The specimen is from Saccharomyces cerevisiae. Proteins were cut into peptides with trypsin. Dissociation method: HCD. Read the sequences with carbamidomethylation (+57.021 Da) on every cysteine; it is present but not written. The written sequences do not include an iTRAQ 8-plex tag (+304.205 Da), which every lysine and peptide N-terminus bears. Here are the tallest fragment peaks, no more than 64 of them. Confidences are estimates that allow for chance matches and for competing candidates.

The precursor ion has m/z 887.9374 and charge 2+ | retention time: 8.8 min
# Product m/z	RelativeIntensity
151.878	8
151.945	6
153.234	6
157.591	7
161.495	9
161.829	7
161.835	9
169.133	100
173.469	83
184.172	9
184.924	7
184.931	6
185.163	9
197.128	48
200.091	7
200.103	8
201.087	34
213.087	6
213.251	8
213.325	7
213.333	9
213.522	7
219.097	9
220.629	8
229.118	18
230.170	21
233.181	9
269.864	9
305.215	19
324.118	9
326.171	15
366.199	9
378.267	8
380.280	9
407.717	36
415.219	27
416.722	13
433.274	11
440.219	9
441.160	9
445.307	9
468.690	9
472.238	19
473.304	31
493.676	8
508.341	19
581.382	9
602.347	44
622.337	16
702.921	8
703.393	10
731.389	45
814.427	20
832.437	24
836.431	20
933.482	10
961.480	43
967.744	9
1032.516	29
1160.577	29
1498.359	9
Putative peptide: PAEETEAQAEPVEA (confidence 99%)
Modified residues: only the fixed ones; Formula: C68[13C]7H119N18[15N]O30; Error: +1.5 ppm; Bond coverage: 9 of 13; Protein match: Small ribosomal subunit protein uS3 (RPS3, P05750); Location: 227-240; Protein's organism: Saccharomyces cerevisiae; Observed mass: 1773.860 Da
Peak labels: 219.10 y_2, 415.22 y_4, 473.30 b_2, 602.35 b_3, 731.39 b_4, 832.44 b_5, 961.48 b_6, 1032.52 b_7, 1160.58 b_8, 201.09 y_2-H2O, 445.31 a_2, 703.39 a_4, 933.48 a_6, 326.17 internal EPV, 305.22 cleaved tag